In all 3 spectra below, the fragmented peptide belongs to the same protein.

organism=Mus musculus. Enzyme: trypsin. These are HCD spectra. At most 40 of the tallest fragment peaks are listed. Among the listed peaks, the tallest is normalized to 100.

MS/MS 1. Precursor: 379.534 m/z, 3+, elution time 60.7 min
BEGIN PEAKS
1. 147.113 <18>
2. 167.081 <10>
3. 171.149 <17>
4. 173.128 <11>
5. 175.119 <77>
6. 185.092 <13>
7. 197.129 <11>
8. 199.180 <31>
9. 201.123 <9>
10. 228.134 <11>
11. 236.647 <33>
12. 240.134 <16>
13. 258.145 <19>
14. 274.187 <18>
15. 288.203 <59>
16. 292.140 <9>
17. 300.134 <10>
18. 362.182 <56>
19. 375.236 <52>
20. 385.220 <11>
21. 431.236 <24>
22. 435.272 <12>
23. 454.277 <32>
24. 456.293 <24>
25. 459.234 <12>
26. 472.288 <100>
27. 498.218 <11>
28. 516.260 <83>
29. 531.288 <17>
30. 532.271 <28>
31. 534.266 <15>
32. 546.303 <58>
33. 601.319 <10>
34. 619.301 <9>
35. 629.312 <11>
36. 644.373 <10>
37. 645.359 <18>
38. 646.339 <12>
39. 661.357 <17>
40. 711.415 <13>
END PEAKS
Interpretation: ELHPGMPTVR
Est. probability: 99%
Annotated peaks:
175.119 y1
274.187 y2
375.236 y3
472.288 y4
236.647 y4++
534.266 b5
454.277 y4-H2O
228.134 y4-NH3++
362.182 b3-H2O
459.234 b4-H2O
516.260 b5-H2O
173.128 int(TV-CO)
201.123 int(TV)
292.140 int(HPG)

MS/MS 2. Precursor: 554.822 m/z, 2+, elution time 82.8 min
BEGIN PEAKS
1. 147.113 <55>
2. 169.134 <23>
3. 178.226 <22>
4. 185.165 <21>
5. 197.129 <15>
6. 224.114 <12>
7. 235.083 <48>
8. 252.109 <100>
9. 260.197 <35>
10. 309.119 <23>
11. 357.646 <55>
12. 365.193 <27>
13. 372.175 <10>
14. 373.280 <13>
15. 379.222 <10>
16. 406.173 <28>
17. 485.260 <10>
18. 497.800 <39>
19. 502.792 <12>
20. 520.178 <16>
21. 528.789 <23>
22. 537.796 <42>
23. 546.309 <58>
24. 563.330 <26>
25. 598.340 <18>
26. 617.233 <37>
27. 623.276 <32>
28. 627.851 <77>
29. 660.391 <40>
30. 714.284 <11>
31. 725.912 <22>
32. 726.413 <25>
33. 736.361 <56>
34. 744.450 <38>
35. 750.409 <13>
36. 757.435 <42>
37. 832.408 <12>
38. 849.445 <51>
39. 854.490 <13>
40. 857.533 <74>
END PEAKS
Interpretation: NHLEEILIK
Est. probability: 99%
Annotated peaks:
147.113 y1
260.197 y2
373.280 y3
744.450 y6
857.533 y7
497.800 y8++
252.109 b2
365.193 b3
623.276 b5
736.361 b6
849.445 b7
235.083 b2-NH3
224.114 a2
546.309 precursor-NH3++
372.175 int(LEE)
485.260 int(LEEI)

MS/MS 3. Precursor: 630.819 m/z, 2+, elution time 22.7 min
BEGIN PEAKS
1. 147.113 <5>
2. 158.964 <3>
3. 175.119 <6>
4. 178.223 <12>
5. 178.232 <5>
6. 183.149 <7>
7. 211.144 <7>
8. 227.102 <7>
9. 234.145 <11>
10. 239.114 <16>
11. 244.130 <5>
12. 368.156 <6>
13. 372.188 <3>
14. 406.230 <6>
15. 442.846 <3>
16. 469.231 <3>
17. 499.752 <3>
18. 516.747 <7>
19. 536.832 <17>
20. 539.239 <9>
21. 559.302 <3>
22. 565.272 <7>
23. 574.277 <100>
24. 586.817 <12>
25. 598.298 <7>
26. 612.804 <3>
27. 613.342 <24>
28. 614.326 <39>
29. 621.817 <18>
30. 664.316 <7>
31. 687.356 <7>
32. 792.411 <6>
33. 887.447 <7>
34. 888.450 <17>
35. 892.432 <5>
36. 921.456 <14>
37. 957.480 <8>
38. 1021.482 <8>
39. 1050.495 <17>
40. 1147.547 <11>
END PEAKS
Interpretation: LPEEKEEATSK
Est. probability: 99%
Annotated peaks:
147.113 y1
234.145 y2
406.230 y4
664.316 y6
792.411 y7
921.456 y8
1050.495 y9
1147.547 y10
574.277 y10++
211.144 b2
469.231 b4
516.747 y9-H2O++
565.272 y10-H2O++
183.149 a2
621.817 precursor-H2O++
227.102 int(PE)

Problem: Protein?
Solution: HEAT repeat-containing protein 1 (Heatr1, G3X9B1).